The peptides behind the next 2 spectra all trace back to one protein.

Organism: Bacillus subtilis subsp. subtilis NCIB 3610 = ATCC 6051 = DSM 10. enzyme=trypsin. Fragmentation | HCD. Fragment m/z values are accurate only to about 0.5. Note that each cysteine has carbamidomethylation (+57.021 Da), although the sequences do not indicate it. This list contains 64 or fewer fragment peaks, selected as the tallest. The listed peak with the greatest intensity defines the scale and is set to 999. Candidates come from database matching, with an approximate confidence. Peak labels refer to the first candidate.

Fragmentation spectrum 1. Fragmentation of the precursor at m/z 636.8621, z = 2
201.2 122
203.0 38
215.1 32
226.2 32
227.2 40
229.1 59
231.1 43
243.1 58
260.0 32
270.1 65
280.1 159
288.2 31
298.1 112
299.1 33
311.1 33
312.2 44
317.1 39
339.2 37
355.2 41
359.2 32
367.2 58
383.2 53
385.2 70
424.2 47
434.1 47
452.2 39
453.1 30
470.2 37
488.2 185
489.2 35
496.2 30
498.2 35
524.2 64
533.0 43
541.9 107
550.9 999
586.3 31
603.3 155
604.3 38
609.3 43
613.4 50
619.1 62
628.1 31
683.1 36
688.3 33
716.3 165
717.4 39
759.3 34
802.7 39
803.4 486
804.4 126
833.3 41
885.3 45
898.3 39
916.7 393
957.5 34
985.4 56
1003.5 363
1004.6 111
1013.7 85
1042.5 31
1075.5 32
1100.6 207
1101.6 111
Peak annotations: [(488.2, "y4"), (603.3, "y5 +D"), (716.3, "y6 +L"), (803.4, "y7 +S"), (916.7, "y8 +L"), (1003.5, "y9 +S"), (1100.6, "y10 +P"), (550.9, "y10^2"), (270.1, "b3 +TAP"), (541.9, "y10-H2O^2"), (339.2, "b4-H2O"), (452.2, "b5-H2O"), (489.2, "y4 iso1"), (604.3, "y5 iso1"), (717.4, "y6 iso1"), (804.4, "y7 iso1"), (1004.6, "y9 iso1"), (1101.6, "y10 iso1")]
Rank 1: TAPSLSLDTIVR
How sure: secure, 98%
Runners-up: none

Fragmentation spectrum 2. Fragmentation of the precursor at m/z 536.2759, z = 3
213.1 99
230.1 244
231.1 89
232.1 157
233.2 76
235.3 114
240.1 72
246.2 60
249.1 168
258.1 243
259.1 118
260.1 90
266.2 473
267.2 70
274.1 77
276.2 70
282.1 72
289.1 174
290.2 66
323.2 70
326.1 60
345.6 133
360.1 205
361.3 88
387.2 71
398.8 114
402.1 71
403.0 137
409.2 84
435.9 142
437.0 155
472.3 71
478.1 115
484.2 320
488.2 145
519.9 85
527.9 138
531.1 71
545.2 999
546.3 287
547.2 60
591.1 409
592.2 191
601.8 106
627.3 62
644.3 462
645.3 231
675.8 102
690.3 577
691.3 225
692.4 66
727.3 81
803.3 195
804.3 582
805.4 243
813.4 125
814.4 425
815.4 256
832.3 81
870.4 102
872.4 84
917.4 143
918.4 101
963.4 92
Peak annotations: [(232.1, "y2 +GR"), (289.1, "y3 +G"), (360.1, "y4 +A"), (488.2, "y5 +Q"), (545.2, "y6 +G"), (644.3, "y7 +V"), (323.2, "y7^2"), (804.3, "y8 +C"), (917.4, "y9 +I"), (266.2, "b2 +HQ"), (478.1, "b4 +PD"), (591.1, "b5 +I"), (690.3, "b6 +V"), (345.6, "b6^2"), (402.1, "b7^2 +I"), (963.4, "b8 +C"), (627.3, "y7-NH3"), (546.3, "y6 iso1"), (592.2, "b5 iso1"), (645.3, "y7 iso1"), (691.3, "b6 iso1"), (805.4, "y8 iso1"), (918.4, "y9 iso1")]
Rank 1: HQPDIVICVGQAGGR
How sure: secure, 99%
Runners-up: none

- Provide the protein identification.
  Pyrrolidone-carboxylate peptidase (pcp, P28618).

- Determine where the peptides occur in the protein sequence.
  HQPDIVICVGQAGGR (61-75), TAPSLSLDTIVR (180-191).

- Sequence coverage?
  Sequence coverage is 13% (27 of 215 residues).